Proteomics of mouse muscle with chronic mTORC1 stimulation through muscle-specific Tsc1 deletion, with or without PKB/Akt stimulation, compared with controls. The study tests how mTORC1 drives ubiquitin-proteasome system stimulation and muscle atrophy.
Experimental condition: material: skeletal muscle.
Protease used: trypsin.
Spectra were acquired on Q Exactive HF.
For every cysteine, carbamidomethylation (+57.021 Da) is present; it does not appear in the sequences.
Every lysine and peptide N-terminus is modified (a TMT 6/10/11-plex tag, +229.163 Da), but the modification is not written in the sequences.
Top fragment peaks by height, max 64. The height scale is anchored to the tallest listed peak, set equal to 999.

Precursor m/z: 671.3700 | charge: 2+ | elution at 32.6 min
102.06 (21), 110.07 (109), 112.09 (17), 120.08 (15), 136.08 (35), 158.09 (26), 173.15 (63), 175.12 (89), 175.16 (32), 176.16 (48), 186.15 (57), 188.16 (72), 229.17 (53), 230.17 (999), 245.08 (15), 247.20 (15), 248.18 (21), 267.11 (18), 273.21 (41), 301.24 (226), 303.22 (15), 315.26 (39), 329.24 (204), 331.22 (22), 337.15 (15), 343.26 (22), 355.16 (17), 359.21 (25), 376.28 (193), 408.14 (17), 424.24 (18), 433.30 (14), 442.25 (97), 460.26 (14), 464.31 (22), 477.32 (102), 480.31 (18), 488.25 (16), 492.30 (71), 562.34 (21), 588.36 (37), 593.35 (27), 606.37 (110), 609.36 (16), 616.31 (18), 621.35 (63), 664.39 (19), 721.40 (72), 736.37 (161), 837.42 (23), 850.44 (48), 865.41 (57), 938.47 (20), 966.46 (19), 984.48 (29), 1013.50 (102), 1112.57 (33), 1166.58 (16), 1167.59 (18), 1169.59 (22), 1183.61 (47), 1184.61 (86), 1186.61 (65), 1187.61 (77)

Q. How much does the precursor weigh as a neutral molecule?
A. 1340.725 Da, found by subtracting 1.00728 from the m/z and multiplying the difference by 2.

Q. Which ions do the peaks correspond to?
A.
376.28	y1 +K
477.32	y2 +T
606.37	y3 +E
721.40	y4 +D
850.44	y5 +E
1013.50	y6 +Y
329.24	b1 +V
492.30	b2 +Y
621.35	b3 +E
736.37	b4 +D
865.41	b5 +E
966.46	b6 +T
588.36	y3-H2O
301.24	a1
464.31	a2
593.35	a3
837.42	a5
938.47	a6
408.14	int. YED
102.06	imm E
136.08	imm Y
230.17	intact tag

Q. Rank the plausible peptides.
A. VYEDETK (0.99)

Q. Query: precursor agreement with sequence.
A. Since the calculated m/z is 671.3687, the error works out to +1.9 ppm.

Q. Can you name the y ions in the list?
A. y1, y2, y3, y4, y5 and y6.

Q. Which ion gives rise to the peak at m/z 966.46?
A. The ion at m/z 966.46 is b6, corresponding to the first 6 residues (VYEDET), charge 1+.